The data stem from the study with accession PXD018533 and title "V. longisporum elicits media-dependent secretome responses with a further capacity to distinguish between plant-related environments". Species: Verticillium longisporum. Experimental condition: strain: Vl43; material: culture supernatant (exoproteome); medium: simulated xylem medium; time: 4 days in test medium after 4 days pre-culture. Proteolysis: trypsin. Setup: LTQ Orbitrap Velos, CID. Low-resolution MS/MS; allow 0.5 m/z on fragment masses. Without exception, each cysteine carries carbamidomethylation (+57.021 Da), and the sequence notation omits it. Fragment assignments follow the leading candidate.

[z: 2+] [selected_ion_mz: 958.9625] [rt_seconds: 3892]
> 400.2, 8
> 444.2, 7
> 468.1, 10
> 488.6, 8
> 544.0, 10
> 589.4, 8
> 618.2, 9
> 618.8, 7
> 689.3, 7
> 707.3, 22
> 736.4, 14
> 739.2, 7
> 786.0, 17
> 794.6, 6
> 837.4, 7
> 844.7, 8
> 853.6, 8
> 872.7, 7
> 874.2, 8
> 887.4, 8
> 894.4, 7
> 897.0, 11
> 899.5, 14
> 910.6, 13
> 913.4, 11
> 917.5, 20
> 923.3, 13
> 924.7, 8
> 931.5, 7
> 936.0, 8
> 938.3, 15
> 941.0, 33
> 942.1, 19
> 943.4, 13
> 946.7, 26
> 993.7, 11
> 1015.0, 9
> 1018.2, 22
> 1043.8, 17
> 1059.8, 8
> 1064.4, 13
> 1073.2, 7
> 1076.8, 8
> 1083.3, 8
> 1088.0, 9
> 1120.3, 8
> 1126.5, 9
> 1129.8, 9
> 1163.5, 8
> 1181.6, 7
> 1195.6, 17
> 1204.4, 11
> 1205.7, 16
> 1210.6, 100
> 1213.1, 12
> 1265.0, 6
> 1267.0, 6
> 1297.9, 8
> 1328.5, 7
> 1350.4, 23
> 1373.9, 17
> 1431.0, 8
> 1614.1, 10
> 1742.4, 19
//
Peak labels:
400.2  b5
589.4  y4
689.3  b8-H2O
707.3  b8
736.4  y5
894.4  y16^2
899.5  y6
917.5  b10
1163.5  b12-H2O
1181.6  b12
1210.6  y9
1328.5  b13
1373.9  y10
Peptide: (fo)-TGAAASGYPITYFWDIR
Match probability: 85%
Elemental formula: C90H125N21O26
Monoisotopic mass: 1915.9105 Da
Intensity explained: 29%
Bonds covered: 8 of 16
Measured neutral mass: 1915.910 Da
Residues whose order the peaks leave open: G2-A5, S6-G7, P9-I10, W14-R17